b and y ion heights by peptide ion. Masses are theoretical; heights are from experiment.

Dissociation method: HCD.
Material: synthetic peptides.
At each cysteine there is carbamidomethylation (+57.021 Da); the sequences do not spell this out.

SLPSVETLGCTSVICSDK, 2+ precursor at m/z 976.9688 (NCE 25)
(201.1234,2) b2;
(349.1718,3) y3;
(385.2082,2) b4;
(484.2766,1) b5;
(509.2024,10) y4;
(613.3192,2) b6;
(622.2865,7) y5;
(714.3668,2) b7;
(721.3549,1) y6;
(808.3869,3) y7;
(827.4509,2) b8;
(876.9108,100) y16²⁺;
(909.4346,5) y8;
(1069.4652,6) y9;
(1126.4867,33) y10;
(1239.5708,8) y11;
(1340.6184,11) y12;
(1469.6610,13) y13;
(1568.7295,2) y14;
(1655.7615,1) y15;
(1752.8142,3) y16

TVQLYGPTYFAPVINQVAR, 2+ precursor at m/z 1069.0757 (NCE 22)
(175.1190,7) y1;
(246.1561,5) y2;
(329.1819,22) b3;
(442.2660,36) b4;
(587.3260,24) y5;
(605.3293,35) b5;
(662.3508,32) b6;
(700.4100,5) y6;
(738.4039,6) y13²⁺;
(766.9146,13) y14²⁺;
(848.4463,21) y15²⁺;
(896.5312,58) y8;
(904.9883,24) y16²⁺;
(967.5684,40) y9;
(969.0176,40) y17²⁺;
(1023.5146,18) b9;
(1114.6367,51) y10;
(1170.5830,17) b10;
(1241.6201,26) b11;
(1277.7001,13) y11;
(1475.8005,63) y13;
(1532.8220,100) y14;
(1695.8854,28) y15

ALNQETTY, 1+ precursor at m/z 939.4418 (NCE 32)
(182.0812,9) y1;
(185.1284,74) b2;
(283.1288,37) y2;
(299.1714,100) b3;
(427.2299,100) b4;
(513.2191,20) y4;
(556.2725,97) b5;
(641.2777,9) y5;
(657.3203,20) b6;
(755.3206,6) y6;
(758.3679,9) b7;
(868.4047,3) y7